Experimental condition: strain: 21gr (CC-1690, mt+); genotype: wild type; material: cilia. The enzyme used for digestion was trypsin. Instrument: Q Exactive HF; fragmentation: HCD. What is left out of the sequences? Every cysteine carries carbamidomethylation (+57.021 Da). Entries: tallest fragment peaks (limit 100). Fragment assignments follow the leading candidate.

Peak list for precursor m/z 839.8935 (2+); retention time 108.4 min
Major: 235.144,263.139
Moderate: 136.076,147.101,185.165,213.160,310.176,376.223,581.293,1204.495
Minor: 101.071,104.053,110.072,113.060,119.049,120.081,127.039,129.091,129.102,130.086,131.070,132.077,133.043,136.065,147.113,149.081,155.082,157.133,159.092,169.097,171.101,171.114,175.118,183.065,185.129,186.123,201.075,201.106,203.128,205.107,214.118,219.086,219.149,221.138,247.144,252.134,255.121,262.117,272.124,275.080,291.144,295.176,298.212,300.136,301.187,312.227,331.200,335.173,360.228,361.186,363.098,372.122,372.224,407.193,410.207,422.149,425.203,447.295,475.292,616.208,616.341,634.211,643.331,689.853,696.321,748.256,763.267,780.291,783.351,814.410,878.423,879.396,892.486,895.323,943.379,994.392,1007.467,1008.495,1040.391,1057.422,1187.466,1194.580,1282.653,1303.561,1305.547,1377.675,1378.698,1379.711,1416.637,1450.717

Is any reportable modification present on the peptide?
Negative.

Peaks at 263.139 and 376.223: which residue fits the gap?
The separation is 113.084, consistent with leucine or isoleucine (L/I) at residue mass 113.084.

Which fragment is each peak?
y1 +K 147.113; y2 +Y 310.176; y3 +D 425.203; y5 +GV 581.293; y6 +D 696.321; y7 +S 783.351; y8 +C 943.379; y9 +N 1057.422; y10 +F 1204.495; y11 +V 1303.561; y12 +I 1416.637; b2 +YV 263.139; b3 +I 376.223; b4 +V 475.292; y1-18 129.102; y1-17 130.086; y3-18 407.193; y9-17 1040.391; y10-17 1187.466; b7-18 878.423; a2 235.144; a4 447.295; internal-VI-28 185.165; internal-VI 213.160; internal-VF-28 219.149; internal-VF 247.144; internal-FN 262.117; internal-DGV 272.124; internal-NC 275.080; internal-VIV 312.227; internal-IVF 360.228; internal-VFN 361.186; internal-CSD 363.098; internal-FNC 422.149; F immonium 120.081; C(cam) immonium 133.043; Y immonium 136.076

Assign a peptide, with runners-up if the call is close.
YVIVFNCSDGVDYK, very high

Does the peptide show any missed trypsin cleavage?
It has none.

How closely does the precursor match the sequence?
That is an error of +0.9 ppm, since the calculated m/z is 839.8927.